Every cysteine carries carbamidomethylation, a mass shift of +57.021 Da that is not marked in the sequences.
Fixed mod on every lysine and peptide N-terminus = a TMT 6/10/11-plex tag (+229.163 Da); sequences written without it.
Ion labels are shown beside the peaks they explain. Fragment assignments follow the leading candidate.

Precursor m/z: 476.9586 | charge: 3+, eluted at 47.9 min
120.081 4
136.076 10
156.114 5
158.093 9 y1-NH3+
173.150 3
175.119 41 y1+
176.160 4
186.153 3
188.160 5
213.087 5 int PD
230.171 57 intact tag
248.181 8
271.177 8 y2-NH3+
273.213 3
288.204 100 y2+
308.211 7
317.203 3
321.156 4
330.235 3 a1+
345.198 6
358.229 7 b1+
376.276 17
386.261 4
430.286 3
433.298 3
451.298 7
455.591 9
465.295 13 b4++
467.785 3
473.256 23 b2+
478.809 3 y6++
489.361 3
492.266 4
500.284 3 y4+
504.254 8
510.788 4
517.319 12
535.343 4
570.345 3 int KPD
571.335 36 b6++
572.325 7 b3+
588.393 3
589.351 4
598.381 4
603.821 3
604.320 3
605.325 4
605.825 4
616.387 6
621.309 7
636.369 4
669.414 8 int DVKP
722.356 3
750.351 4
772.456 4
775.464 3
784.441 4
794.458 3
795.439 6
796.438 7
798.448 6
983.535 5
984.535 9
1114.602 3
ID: QDVKPDIR (confidence 99%)
Formula: C57[13C]8H111N15[15N]2O18; Monoisotopic mass: 1427.8502 Da; Bonds covered: 6 of 7; Order not fixed by the main ion series: P5-D6

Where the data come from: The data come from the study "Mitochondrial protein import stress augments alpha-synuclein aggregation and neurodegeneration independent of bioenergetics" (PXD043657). Organism of origin: Mus musculus. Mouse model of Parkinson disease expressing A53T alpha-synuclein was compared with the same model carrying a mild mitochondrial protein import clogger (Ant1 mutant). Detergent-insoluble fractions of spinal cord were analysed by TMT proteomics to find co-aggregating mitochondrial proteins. Experimental condition: material: spinal cord, Triton X-100 insoluble fraction; extract: 0.5% Triton X-100 insoluble fraction. Peptides were generated by digestion with trypsin. Instrument | Orbitrap Fusion Lumos.